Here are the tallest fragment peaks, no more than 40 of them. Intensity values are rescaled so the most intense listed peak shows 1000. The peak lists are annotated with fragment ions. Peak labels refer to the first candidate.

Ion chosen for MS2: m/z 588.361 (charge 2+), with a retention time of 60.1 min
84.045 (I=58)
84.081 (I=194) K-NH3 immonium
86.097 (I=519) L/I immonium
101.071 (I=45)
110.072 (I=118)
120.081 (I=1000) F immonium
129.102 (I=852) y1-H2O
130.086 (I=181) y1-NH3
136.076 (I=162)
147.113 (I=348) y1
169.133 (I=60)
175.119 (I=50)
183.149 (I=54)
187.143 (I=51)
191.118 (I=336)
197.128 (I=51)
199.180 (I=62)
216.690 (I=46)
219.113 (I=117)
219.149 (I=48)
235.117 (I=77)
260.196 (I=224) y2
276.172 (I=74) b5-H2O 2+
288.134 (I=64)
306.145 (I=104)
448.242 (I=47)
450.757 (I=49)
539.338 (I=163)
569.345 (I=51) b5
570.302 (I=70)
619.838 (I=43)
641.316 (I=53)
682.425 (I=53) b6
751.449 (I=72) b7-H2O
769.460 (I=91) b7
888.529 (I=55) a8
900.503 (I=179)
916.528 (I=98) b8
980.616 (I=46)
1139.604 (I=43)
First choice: RTTPLLSFLK
Posterior probability: 99%
Modifications: none
Formula: C55H94N14O14
Calculated mass: 1174.7074 Da
Explained intensity: 63%
Bonds covered: 5 of 9
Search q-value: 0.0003
Protein: UPF3 regulator of nonsense transcripts homolog B (yeast) (Upf3b, Q3ULL6)
Residues: 196-205
Measured neutral mass: 1174.707 Da

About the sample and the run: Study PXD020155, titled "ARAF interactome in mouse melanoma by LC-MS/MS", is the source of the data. The sample comes from Mus musculus. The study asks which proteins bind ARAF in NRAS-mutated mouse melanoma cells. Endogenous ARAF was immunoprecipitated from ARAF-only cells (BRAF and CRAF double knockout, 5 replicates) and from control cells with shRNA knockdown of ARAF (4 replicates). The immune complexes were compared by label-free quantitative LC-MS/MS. The sample: strain: NRAS-mutated mouse melanoma cells; material: cultured melanoma cells; medium: HAM F-12 with 10% fetal bovine serum; extract: anti-ARAF immunoprecipitation, on-bead tryptic digest. Digested with trypsin. The peptide ions were fragmented by HCD; the mass spectrometer was Q Exactive HF-X.